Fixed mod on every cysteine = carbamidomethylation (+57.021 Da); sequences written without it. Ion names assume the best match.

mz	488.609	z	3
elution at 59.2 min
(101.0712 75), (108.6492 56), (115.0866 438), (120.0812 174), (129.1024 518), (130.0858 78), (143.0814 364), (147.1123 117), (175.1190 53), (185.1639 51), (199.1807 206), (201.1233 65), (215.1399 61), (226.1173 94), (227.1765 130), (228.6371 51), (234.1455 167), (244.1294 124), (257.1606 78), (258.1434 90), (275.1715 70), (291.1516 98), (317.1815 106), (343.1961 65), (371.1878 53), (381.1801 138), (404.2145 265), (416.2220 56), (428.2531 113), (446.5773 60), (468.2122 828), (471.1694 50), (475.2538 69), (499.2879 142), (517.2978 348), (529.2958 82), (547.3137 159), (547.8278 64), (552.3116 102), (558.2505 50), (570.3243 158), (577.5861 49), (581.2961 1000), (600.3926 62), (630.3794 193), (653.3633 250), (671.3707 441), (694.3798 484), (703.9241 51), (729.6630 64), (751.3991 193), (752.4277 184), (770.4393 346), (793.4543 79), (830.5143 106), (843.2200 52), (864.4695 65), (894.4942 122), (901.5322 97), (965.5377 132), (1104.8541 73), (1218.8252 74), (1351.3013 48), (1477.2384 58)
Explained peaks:
147.1123	y1 +K
234.1455	y2 +S
381.1801	y3 +M(ox)
468.2122	y4 +S
581.2961	y5 +L
291.1516	y5²⁺
694.3798	y6 +L
793.4543	y7 +V
894.4942	y8 +T
965.5377	y9 +A
547.3137	y10²⁺ +K
143.0814	b2 +AA
371.1878	b4 +LD
499.2879	b5 +K
570.3243	b6 +A
671.3707	b7 +T
770.4393	b8 +V
129.1024	y1-H2O
130.0858	y1-NH3
317.1815	y3-CH4SO
404.2145	y4-CH4SO
517.2978	y5-CH4SO
630.3794	y6-CH4SO
901.5322	y9-CH4SO
552.3116	b6-H2O
653.3633	b7-H2O
752.4277	b8-H2O
115.0866	a2
343.1961	a4
199.1807	int(LL-CO)
201.1233	int(TV)
227.1765	int(LL)
244.1294	int(DK)
428.2531	int(ALDK)
Rank 1: AALDKATVLLSM(ox)SK (0.99)
Modifications: oxidation on M12 | Elemental formula: C63H114N16O21S | Theoretical neutral mass: 1462.8065 Da | Explained intensity: 79% | Bond coverage: 11 of 13 | Protein's organism: Homo sapiens | Precursor neutral mass: 1462.805 Da

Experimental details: Taxonomy: Homo sapiens. Digestion: trypsin. Ions fragmented via HCD.